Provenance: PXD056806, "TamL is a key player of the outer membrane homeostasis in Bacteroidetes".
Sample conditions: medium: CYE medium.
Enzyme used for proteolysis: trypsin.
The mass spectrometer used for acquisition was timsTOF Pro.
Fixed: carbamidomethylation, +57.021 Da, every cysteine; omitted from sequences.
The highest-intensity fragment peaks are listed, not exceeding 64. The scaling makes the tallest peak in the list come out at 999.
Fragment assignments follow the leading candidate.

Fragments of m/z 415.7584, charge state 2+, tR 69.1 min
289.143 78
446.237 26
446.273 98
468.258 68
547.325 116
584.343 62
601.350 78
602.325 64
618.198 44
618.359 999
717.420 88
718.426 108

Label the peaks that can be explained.
- 618.359: y6
- 547.325: y5
- 446.273: y4
- 717.420: y7

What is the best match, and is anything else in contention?
- LVATSIAR [99%]

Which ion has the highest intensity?
The ion at m/z 618.359 is y6, corresponding to the last 6 residues (ATSIAR), charge 1+.

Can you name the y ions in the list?
y4, y5, y6 and y7.

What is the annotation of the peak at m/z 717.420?
For m/z 717.420, the assignment is y7: the last 7 residues (VATSIAR), charge 1+.

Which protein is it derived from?
Small ribosomal subunit protein uS3 (rpsC, A5FMZ4), residues 114 to 121.